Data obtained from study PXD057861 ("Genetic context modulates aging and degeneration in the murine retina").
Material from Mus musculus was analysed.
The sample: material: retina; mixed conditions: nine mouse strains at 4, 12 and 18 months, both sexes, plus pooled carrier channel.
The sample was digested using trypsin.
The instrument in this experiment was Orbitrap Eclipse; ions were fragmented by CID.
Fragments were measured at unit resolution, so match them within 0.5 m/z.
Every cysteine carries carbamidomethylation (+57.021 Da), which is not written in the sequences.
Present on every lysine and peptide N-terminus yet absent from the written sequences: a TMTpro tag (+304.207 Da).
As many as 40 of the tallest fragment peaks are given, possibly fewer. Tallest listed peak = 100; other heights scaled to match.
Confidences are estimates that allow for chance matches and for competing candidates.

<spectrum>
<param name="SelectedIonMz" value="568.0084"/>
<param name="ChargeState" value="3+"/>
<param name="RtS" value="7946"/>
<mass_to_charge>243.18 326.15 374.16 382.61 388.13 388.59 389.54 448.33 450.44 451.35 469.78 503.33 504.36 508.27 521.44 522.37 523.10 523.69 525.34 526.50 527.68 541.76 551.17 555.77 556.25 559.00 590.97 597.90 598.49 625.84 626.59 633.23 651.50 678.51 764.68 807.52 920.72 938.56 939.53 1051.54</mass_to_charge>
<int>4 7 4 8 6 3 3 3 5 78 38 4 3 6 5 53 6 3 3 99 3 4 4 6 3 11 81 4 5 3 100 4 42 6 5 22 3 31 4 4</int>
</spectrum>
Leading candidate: LFLEMLEAK
Certainty: 99%
Modifications: only the fixed ones
Error: +0.1 ppm
Matched intensity: 82%
Backbone bonds with an ion: 6 of 8
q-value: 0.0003
Order not fixed by the main ion series: L1-L3
Fragment matches:
  448.33 y5^2
  451.35 y1
  469.78 b5^2
  522.37 y2
  526.50 b6^2
  590.97 b7^2
  626.59 b8^2
  651.50 y3
  678.51 b3
  807.52 b4
  938.56 b5
  939.53 b5 13C
  1051.54 b6